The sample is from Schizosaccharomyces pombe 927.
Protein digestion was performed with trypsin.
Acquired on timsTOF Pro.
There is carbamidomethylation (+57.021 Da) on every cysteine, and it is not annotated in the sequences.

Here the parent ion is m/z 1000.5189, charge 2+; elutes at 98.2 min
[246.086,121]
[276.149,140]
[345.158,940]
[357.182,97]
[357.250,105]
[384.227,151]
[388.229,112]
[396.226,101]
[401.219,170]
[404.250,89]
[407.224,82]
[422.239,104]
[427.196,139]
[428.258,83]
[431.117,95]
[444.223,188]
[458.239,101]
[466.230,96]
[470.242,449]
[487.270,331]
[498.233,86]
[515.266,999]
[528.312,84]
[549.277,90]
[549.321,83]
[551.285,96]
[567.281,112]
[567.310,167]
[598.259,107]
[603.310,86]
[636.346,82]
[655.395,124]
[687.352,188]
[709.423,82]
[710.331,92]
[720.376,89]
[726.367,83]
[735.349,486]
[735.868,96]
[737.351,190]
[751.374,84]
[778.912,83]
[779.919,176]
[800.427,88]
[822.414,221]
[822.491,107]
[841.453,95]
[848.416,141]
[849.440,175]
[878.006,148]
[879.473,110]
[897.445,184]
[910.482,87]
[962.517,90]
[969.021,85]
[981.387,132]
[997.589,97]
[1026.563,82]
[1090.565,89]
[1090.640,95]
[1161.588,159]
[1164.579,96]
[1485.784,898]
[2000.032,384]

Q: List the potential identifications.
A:
- MNVVAPNLAELIGEM[Oxidation]VGAR (prob. 99%)

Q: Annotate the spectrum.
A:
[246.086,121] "none"
[276.149,140] "none"
[345.158,940] "b3"
[357.182,97] "none"
[357.250,105] "none"
[384.227,151] "int. NVVA"
[388.229,112] "none"
[396.226,101] "int. APNL"
[401.219,170] "none"
[404.250,89] "none"
[407.224,82] "none"
[422.239,104] "none"
[427.196,139] "b4-NH3"
[428.258,83] "none"
[431.117,95] "none"
[444.223,188] "b4"
[458.239,101] "none"
[466.230,96] "none"
[470.242,449] "none"
[487.270,331] "a5"
[498.233,86] "b5-NH3"
[515.266,999] "b5"
[528.312,84] "none"
[549.277,90] "y5"
[549.321,83] "none"
[551.285,96] "none"
[567.281,112] "none"
[567.310,167] "none"
[598.259,107] "none"
[603.310,86] "none"
[636.346,82] "none"
[655.395,124] "none"
[687.352,188] "none"
[709.423,82] "none"
[710.331,92] "none"
[720.376,89] "none"
[726.367,83] "b7"
[735.349,486] "y7"
[735.868,96] "none"
[737.351,190] "none"
[751.374,84] "none"
[778.912,83] "y15++"
[779.919,176] "none"
[800.427,88] "none"
[822.414,221] "b8-NH3"
[822.491,107] "none"
[841.453,95] "none"
[848.416,141] "y8"
[849.440,175] "none"
[878.006,148] "none"
[879.473,110] "none"
[897.445,184] "none"
[910.482,87] "b9"
[962.517,90] "none"
[969.021,85] "none"
[981.387,132] "none"
[997.589,97] "none"
[1026.563,82] "y10-CH4SO"
[1090.565,89] "y10"
[1090.640,95] "none"
[1161.588,159] "y11"
[1164.579,96] "none"
[1485.784,898] "y14"
[2000.032,384] "p"

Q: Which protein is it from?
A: Nucleolar protein 56 (nop56, O94514), residues 292 to 310.

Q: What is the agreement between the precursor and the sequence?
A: Against the calculated m/z of 1000.5188, the error is +0.1 ppm.

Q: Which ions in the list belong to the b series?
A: b3, b4, b5, b7 and b9.